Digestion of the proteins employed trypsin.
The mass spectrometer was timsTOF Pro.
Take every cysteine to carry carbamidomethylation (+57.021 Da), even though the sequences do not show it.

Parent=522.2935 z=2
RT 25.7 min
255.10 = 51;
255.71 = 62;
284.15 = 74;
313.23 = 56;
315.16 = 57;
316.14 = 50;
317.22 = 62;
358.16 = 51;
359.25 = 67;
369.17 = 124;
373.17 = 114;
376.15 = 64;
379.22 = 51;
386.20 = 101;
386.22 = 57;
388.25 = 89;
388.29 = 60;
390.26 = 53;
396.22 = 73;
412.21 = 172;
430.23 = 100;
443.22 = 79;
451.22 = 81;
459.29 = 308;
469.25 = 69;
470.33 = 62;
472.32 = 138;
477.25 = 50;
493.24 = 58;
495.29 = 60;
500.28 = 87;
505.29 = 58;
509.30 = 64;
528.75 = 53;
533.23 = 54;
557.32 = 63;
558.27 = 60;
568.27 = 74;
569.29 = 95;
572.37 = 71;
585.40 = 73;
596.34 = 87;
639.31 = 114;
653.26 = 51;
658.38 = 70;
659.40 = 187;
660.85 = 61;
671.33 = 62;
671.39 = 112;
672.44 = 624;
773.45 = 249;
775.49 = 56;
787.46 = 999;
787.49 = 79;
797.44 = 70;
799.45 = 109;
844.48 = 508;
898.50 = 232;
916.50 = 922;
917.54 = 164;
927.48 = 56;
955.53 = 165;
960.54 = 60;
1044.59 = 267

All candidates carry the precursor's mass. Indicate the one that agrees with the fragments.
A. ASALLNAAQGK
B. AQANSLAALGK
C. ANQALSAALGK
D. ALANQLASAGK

B, peptide AQANSLAALGK. Totals of matched b and y ions: 0 for A, 7 for B, 4 for C and 1 for D.

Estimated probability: 99%
What each peak is:
315.16 → int. NSL
317.22 → y3
386.20 → int. ANSL
388.25 → y4
459.29 → y5
568.27 → b6-NH3
572.37 → y6
639.31 → b7-NH3
659.40 → y7
773.45 → y8
844.48 → y9
955.53 → y10-NH3
Likely interfering peptide: KEDSLLLAR/2 at m/z 522.80, with b3 373.17, y4 472.32, y5 585.40, y6 672.44, y7 787.46, b7 799.45, y8 916.50